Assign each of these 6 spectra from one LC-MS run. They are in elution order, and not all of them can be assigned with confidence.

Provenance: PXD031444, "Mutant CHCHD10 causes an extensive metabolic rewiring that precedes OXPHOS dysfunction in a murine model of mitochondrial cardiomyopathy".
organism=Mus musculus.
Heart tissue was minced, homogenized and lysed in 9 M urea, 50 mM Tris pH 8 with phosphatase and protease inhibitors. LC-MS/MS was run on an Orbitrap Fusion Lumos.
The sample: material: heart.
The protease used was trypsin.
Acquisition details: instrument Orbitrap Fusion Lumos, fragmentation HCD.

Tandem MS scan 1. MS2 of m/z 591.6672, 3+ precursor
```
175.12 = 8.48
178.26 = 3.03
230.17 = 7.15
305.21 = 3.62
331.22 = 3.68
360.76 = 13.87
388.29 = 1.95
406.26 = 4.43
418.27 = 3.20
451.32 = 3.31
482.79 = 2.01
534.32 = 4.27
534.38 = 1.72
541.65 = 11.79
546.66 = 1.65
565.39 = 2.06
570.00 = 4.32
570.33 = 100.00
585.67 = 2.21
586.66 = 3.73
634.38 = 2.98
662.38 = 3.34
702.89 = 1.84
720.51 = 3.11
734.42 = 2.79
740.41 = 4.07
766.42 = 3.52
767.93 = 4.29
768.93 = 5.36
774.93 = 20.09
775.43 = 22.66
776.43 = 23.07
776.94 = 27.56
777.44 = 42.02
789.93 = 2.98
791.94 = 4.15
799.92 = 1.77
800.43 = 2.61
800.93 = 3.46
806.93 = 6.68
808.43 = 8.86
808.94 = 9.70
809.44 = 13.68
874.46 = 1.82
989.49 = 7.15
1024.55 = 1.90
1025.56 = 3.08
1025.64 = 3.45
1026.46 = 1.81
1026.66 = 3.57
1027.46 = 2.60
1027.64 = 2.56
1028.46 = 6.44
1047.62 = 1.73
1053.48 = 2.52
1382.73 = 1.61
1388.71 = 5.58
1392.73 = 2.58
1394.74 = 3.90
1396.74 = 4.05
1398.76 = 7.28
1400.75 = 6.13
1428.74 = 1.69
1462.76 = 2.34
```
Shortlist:
#1 [TMTpro]-TQQM[Oxidation]EDLK[TMTpro]R	probable
Modified residues: a TMTpro tag on the N-terminus, oxidation on M4 and a TMTpro tag on K8
Error: +2.8 ppm
Intensity explained: 34%
Bond coverage: 7 of 8
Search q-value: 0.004
Cleavage: one end was not made by the enzyme
What each peak is:
m/z 175.12: y1
m/z 305.21: intact tag
m/z 360.76: y3++
m/z 406.26: b1
m/z 418.27: y4++
m/z 482.79: y5++
m/z 534.32: b2
m/z 570.33: precursor-CH4SO+++
m/z 585.67: precursor-H2O+++
m/z 634.38: a3
m/z 662.38: b3
m/z 720.51: y3
m/z 874.46: b5-CH4SO
m/z 989.49: b6-CH4SO
m/z 1047.62: y6-CH4SO
m/z 1053.48: b6

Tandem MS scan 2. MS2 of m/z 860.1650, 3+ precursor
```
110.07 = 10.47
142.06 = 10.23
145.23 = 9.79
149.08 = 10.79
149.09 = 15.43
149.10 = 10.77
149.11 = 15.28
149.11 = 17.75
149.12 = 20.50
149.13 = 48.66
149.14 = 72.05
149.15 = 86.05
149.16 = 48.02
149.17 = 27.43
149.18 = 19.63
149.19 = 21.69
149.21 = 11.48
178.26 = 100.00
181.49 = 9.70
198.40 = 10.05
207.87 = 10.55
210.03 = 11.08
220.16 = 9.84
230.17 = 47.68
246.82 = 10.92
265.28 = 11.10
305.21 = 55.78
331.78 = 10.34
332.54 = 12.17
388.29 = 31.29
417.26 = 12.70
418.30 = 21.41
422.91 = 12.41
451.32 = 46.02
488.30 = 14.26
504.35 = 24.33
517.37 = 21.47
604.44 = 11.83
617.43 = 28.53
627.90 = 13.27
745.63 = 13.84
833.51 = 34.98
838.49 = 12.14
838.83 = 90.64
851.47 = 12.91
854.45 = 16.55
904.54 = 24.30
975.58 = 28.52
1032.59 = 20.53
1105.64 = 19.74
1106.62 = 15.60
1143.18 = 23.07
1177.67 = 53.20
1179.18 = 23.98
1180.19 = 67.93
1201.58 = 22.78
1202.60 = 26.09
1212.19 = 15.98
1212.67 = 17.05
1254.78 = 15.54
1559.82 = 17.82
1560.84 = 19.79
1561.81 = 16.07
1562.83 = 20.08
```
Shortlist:
#1 K[TMTpro]AITDAAMM[Oxidation]AEELK[TMTpro]K[TMTpro]	favoured
#2 K[TMTpro]AITDAAM[Oxidation]MAEELK[TMTpro]K[TMTpro]	outside chance
Too few site-determining ions to place the modification firmly.
What each peak is for the first candidate:
m/z 305.21: intact tag
m/z 417.26: b5++
m/z 451.32: y1
m/z 488.30: b7++
m/z 504.35: b2
m/z 617.43: b3
m/z 627.90: y5++
m/z 833.51: b5
m/z 838.83: precursor-CH4SO+++
m/z 904.54: b6
m/z 975.58: b7
m/z 1106.62: b8
m/z 1254.78: y5

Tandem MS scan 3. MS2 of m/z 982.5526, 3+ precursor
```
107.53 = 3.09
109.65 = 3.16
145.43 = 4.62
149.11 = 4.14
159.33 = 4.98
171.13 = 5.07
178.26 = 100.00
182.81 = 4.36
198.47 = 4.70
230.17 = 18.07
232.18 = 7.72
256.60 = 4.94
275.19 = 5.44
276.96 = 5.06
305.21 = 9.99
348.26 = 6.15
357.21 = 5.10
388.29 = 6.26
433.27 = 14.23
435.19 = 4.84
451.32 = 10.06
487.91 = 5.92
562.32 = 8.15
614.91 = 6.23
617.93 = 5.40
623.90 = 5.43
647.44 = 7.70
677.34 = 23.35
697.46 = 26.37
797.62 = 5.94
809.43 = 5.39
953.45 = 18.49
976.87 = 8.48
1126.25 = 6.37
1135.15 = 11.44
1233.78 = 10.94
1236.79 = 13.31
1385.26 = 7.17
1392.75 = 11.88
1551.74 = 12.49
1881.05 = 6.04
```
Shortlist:
#1 [TMTpro]-QEDFELLC[Carbamidomethyl]PDGTRK[TMTpro]PVK[TMTpro] picked at isotope +1	probable
Modified residues: a TMTpro tag on the N-terminus, carbamidomethylation on C8, a TMTpro tag on K14 and a TMTpro tag on K17
Intensity explained: 30%
Bond coverage: 7 of 16
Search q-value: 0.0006
What each peak is:
m/z 305.21: intact tag
m/z 433.27: b1
m/z 451.32: y1
m/z 562.32: b2
m/z 647.44: y3
m/z 677.34: b3
m/z 697.46: y7++
m/z 953.45: b5
m/z 1551.74: b10

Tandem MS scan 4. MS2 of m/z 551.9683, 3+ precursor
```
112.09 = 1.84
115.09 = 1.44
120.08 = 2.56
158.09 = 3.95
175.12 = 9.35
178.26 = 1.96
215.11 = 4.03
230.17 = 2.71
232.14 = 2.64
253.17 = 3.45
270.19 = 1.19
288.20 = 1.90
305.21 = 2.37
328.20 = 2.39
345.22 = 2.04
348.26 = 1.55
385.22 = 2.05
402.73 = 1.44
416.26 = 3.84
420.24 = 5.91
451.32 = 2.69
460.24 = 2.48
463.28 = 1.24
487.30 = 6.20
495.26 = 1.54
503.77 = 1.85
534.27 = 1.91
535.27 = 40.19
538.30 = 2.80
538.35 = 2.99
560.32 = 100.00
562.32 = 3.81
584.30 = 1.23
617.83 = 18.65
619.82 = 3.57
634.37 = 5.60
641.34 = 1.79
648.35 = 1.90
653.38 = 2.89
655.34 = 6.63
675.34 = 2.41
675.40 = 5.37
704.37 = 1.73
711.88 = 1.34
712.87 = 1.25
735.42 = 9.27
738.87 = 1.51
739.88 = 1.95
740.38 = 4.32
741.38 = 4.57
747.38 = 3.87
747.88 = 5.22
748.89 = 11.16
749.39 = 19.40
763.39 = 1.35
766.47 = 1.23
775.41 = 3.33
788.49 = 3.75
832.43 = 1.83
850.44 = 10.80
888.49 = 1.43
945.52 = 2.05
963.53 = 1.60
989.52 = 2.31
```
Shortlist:
#1 [TMTpro]-N[Deamidated]DLRDTFAALGR	secure
Modified residues: a TMTpro tag on the N-terminus and deamidation on N1
Error: +1.4 ppm
Intensity explained: 70%
Bond coverage: 11 of 11
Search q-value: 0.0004
What each peak is:
m/z 112.09: Imm-R-NH3
m/z 120.08: Imm-F
m/z 158.09: y1-NH3
m/z 175.12: y1
m/z 215.11: y2-NH3
m/z 232.14: y2
m/z 270.19: LR internal
m/z 305.21: intact tag
m/z 328.20: y3-NH3
m/z 345.22: y3
m/z 385.22: DLR internal
m/z 402.73: b4++
m/z 416.26: y4
m/z 420.24: b1
m/z 460.24: b5++
m/z 487.30: y5
m/z 495.26: y9-NH3++
m/z 503.77: y9++
m/z 535.27: b2
m/z 560.32: y10++
m/z 584.30: b7++
m/z 617.83: y11++
m/z 619.82: b8++
m/z 634.37: y6
m/z 648.35: b3
m/z 655.34: b9++
m/z 711.88: b10++
m/z 735.42: y7
m/z 832.43: y8-H2O
m/z 850.44: y8
m/z 989.52: y9-NH3

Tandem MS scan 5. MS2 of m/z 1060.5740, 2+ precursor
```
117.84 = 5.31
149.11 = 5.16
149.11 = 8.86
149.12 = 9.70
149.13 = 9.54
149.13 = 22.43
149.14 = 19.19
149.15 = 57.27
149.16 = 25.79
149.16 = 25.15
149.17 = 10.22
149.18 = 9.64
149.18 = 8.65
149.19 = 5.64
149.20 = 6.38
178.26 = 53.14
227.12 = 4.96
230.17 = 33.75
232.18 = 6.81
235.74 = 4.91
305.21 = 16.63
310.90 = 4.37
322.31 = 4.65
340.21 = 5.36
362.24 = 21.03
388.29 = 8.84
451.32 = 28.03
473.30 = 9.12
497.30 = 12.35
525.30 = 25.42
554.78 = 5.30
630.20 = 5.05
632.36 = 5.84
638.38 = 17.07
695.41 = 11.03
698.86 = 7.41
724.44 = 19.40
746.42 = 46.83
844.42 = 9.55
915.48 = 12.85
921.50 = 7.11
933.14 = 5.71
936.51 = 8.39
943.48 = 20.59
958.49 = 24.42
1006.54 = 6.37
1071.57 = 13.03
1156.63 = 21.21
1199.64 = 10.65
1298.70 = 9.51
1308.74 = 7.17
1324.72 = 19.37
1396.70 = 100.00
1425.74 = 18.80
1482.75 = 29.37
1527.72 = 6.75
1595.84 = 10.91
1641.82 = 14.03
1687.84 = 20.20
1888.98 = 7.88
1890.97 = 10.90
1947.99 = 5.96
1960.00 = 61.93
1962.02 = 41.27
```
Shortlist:
#1 [TMTpro]-GYLGPEQLPDC[Carbamidomethyl]LK[TMTpro] + a sodium ion in place of a proton (+21.982 Da) (site open)	probable
What each peak is:
m/z 305.21: intact tag
m/z 362.24: b1
m/z 451.32: y1
m/z 497.30: a2
m/z 525.30: b2
m/z 638.38: b3
m/z 695.41: b4
m/z 724.44: y3
m/z 844.42: y4-NH3
m/z 921.50: b6
m/z 958.49: y5
m/z 1071.57: y6
m/z 1199.64: y7
m/z 1396.70: b10
m/z 1425.74: y9
m/z 1482.75: y10
m/z 1595.84: y11

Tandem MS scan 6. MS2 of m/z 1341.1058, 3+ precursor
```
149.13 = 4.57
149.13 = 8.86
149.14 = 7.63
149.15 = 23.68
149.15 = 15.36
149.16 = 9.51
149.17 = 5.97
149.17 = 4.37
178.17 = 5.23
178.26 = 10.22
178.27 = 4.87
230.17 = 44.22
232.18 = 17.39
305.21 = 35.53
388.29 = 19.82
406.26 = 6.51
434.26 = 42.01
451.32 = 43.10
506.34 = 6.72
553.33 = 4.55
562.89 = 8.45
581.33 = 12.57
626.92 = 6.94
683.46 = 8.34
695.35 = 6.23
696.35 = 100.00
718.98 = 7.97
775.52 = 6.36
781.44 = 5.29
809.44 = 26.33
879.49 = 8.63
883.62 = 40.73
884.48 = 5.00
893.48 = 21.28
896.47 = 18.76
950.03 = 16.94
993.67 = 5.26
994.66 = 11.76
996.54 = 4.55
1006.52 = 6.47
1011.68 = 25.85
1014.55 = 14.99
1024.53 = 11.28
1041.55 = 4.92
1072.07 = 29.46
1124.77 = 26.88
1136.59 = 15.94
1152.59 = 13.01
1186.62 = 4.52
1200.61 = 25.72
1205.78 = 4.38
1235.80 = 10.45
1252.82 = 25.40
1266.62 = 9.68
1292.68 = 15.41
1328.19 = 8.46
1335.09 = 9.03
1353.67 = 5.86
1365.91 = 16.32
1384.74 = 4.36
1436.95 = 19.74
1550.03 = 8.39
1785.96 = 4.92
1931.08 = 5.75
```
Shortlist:
#1 [TMTpro]-EFDISQQNSK[TMTpro]IEDEQALALQLQK[TMTpro]K[TMTpro] picked at isotope +1	secure
Modified residues: a TMTpro tag on the N-terminus, a TMTpro tag on K10, a TMTpro tag on K23 and a TMTpro tag on K24
Intensity explained: 78%
Bond coverage: 23 of 23
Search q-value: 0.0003
What each peak is:
m/z 305.21: intact tag
m/z 406.26: a1
m/z 434.26: b1
m/z 451.32: y1
m/z 506.34: y3++
m/z 553.33: a2
m/z 562.89: y4++
m/z 581.33: b2
m/z 626.92: y5++
m/z 683.46: y6++
m/z 696.35: b3
m/z 718.98: y7++
m/z 775.52: y8++
m/z 781.44: a4
m/z 809.44: b4
m/z 883.62: y2
m/z 884.48: b10-H2O++
m/z 893.48: b10++
m/z 896.47: b5
m/z 950.03: b11++
m/z 993.67: y3-H2O
m/z 994.66: y3-NH3
m/z 996.54: a6
m/z 1006.52: b6-H2O
m/z 1011.68: y3
m/z 1014.55: b12++
m/z 1024.53: b6
m/z 1072.07: b13++
m/z 1124.77: y4
m/z 1136.59: b14++
m/z 1152.59: b7
m/z 1200.61: b15++
m/z 1235.80: y5-NH3
m/z 1252.82: y5
m/z 1266.62: b8
m/z 1292.68: b17++
m/z 1328.19: b18++
m/z 1335.09: precursor-NH3+++
m/z 1353.67: b9
m/z 1365.91: y6
m/z 1384.74: b19++
m/z 1436.95: y7
m/z 1550.03: y8
m/z 1785.96: b10